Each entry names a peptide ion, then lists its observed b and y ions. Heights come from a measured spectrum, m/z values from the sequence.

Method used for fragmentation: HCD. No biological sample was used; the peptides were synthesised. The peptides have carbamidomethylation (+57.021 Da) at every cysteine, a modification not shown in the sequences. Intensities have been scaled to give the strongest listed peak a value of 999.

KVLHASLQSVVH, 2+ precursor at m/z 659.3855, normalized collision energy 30
156.077 999 y1+
228.171 18 b2+
255.145 294 y2+
341.255 80 b3+
354.214 21 y3+
439.266 48 b8++
441.246 43 y4+
478.314 119 b4+
482.782 80 b9++
489.262 145 y9++
532.317 71 b10++
545.804 212 y10++
549.351 86 b5+
569.304 36 y5+
581.851 24 b11++
595.338 64 y11++
636.383 29 b6+
682.388 23 y6+
749.467 45 b7+
769.420 133 y7+
840.457 197 y8+
877.525 56 b8+
964.557 53 b9+
977.516 151 y9+
1063.626 160 b10+
1090.600 69 y10+
1162.694 292 b11+
1189.669 13 y11+

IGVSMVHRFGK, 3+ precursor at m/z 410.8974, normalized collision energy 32
147.113 194 y1+
171.113 148 b2+
204.134 64 y2+
322.685 103 y5++
372.219 102 y6++
437.739 181 y7++
481.255 506 y8++
507.304 138 y4+
530.790 119 y9++
559.300 999 y10++
644.363 462 y5+
743.431 263 y6+
874.472 97 y7+
961.504 229 y8+

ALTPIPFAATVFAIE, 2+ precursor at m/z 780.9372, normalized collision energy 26
148.060 734 y1+
185.128 582 b2+
261.145 999 y2+
286.176 619 b3+
332.182 158 y3+
383.229 83 b4+
479.250 175 y4+
496.313 376 b5+
679.366 60 y6+
740.434 65 b7+
811.471 137 b8+
882.508 84 b9+
983.556 75 b10+
1065.562 360 y10+
1082.625 185 b11+
1229.693 139 b12+
1300.730 400 b13+

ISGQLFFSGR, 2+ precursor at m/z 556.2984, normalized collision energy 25
175.119 19 y1+
201.123 505 b2+
232.140 74 y2+
258.145 21 b3+
307.158 7 y5++
319.172 215 y3+
363.700 15 y6++
386.203 459 b4+
427.730 42 y7++
456.240 51 y8++
466.241 513 y4+
499.287 151 b5+
499.756 85 y9++
613.309 999 y5+
646.356 61 b6+
726.393 636 y6+
793.424 16 b7+
854.452 77 y7+
880.456 3 b8+
911.473 598 y8+
937.478 2 b9+
998.505 552 y9+

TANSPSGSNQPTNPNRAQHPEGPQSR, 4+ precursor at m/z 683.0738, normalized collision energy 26
173.092 127 b2+
287.135 68 b3+
374.167 151 b4+
385.693 57 y7++
595.963 30 y16+++
724.681 47 y20+++
753.692 129 y21+++
770.379 34 y7+
780.695 25 b23+++
786.043 999 y22+++
794.390 24 y14++
815.053 236 y23+++
853.068 237 y24+++
893.441 60 y16++

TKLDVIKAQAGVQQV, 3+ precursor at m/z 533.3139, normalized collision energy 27
118.086 335 y1+
230.150 254 b2+
246.145 216 y2+
343.234 86 b3+
374.203 21 y3+
435.276 31 b8++
458.261 103 b4+
473.272 20 y4+
499.306 82 b9++
534.824 70 b10++
557.329 262 b5+
563.335 665 b11++
612.869 999 b12++
670.413 518 b6+
676.898 882 b13++
740.928 387 b14++
798.508 44 b7+
869.545 31 b8+
997.604 41 b9+
1068.641 21 b10+
1125.663 42 b11+
1224.731 75 b12+